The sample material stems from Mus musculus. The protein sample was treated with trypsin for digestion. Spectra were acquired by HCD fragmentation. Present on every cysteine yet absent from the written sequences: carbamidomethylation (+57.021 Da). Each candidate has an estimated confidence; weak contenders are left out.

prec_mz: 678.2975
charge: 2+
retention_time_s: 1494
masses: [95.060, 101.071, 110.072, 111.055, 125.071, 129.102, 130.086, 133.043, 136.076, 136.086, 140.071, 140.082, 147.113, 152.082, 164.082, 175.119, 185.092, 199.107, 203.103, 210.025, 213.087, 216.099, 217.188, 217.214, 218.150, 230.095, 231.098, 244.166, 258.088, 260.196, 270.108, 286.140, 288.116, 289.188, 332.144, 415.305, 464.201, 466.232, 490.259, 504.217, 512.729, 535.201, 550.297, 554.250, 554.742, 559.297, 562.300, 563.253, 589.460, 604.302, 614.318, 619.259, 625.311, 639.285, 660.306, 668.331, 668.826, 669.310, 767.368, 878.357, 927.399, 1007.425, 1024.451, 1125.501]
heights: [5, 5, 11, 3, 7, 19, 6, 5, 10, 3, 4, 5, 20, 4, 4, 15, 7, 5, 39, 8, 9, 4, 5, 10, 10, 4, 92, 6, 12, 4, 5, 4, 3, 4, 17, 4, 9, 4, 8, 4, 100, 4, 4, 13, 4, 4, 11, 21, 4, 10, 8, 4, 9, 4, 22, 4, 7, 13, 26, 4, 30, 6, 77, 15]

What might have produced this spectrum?
TETPCYNSNAAK [firm, 99%]

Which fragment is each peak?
{"147.113": "y1", "218.150": "y2", "289.188": "y3", "490.259": "y5", "604.302": "y6", "767.368": "y7", "927.399": "y8", "464.201": "y8(2+)", "1024.451": "y9", "512.729": "y9(2+)", "1125.501": "y10", "563.253": "y10(2+)", "231.098": "b2", "332.144": "b3", "129.102": "y1-H2O", "130.086": "y1-NH3", "1007.425": "y9-NH3", "504.217": "y9-NH3(2+)", "554.250": "y10-H2O(2+)", "554.742": "y10-NH3(2+)", "619.259": "y11-NH3(2+)", "213.087": "b2-H2O", "203.103": "a2", "199.107": "internal-TP", "535.201": "internal-PCYN", "133.043": "immonium C(cam)", "136.076": "immonium Y"}

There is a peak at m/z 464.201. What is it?
Identity of m/z 464.201: y8(2+) - the last 8 residues (CYNSNAAK), charge 2+.